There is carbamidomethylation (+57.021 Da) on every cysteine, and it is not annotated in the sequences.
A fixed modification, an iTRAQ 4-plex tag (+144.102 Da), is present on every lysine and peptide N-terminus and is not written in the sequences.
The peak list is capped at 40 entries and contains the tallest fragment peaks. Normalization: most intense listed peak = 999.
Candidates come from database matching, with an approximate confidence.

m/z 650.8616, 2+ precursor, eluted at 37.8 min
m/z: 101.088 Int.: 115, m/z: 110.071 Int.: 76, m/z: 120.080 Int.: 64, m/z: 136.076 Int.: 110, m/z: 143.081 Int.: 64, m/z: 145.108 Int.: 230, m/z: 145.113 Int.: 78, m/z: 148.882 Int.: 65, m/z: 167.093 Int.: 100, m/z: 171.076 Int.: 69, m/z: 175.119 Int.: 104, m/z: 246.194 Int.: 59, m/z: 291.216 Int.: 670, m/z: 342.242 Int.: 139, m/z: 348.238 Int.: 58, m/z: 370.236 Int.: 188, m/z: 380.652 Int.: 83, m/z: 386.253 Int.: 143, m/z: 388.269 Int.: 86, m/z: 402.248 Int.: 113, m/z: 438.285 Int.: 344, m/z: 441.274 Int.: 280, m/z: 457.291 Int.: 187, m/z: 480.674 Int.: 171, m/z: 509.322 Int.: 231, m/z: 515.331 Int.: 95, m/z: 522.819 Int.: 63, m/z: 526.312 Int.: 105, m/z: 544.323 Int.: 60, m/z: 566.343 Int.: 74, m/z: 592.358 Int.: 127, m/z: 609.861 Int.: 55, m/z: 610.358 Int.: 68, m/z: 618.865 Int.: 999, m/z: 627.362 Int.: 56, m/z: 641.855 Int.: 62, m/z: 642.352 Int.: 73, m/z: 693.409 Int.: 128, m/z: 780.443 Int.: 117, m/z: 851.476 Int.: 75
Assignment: IQASTM[+15.9949]AFK, probability 99%
PTMs: oxidation on M6
Chemical formula: C52[13C]6H97N13[15N]2O16S
Monoisotopic mass: 1299.7100 Da
Mass error: -1.1 ppm
Matched intensity: 61%
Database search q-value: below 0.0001
Protein match: Transgelin-2 (TAGLN2, P37802)
Location: 80-88
Stretches of unproven order: I1-Q2, T5-M6
Fragment matches: 120.080 (immonium F); 145.108 (tag ion); 291.216 (y1); 386.253 (b2); 438.285 (y2); 457.291 (b3); 509.322 (y3); 526.312 (b4-H2O); 544.323 (b4); 592.358 (y4-CH4SO); 618.865 (precursor-CH4SO^2); 627.362 (b5-H2O); 641.855 (precursor-H2O^2); 642.352 (precursor-NH3^2); 693.409 (y5-CH4SO); 780.443 (y6-CH4SO); 851.476 (y7-CH4SO)

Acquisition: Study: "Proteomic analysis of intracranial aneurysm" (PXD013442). Taxonomy: Homo sapiens. Recorded for this sample: material: brain vessel tissue; groups in itraq mix: control and three intracranial aneurysm subgroups (pooled). Protein digestion was performed with trypsin. Fragmentation by HCD; spectra measured on LTQ Orbitrap.